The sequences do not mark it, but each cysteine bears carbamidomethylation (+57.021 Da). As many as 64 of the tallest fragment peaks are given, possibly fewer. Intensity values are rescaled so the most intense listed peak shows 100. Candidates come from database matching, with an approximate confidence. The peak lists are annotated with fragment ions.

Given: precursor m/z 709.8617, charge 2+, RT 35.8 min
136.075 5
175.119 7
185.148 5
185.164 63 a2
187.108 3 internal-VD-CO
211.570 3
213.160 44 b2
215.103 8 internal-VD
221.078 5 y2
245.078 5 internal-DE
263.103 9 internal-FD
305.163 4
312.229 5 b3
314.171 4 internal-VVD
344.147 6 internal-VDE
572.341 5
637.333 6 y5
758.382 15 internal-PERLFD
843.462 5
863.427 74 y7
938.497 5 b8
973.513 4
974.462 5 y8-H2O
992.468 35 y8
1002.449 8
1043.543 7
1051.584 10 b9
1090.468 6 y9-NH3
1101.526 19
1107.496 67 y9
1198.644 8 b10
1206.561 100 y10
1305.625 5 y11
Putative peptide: LVVDEPERLFDS
Probability: 0.99
Other possibilities: none
Modified residues: none | Error: -0.0 ppm | Explained intensity: 87% | Backbone bonds with an ion: 9 of 11 | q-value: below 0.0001 | Source protein: NAD-specific glutamate dehydrogenase (gdhB, A0A0D8FYP6) | Position in protein: 1387-1398 | Neutral mass: 1417.709 Da | Termini: one end was not made by the enzyme | Residues the ladder does not order: P6-E7, D11-S12

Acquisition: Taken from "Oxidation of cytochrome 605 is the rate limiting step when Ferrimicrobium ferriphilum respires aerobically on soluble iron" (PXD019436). In terms of species, the sample is from Ferrimicrobium acidiphilum DSM 19497. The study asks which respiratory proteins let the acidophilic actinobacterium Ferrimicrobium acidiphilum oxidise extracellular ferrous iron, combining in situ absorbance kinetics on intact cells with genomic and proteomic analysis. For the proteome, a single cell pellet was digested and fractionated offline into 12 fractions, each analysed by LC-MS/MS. Recorded for this sample: strain: DSM 19497; material: cells. Proteins were digested with trypsin. Instrument: Orbitrap Fusion (fragmentation by HCD).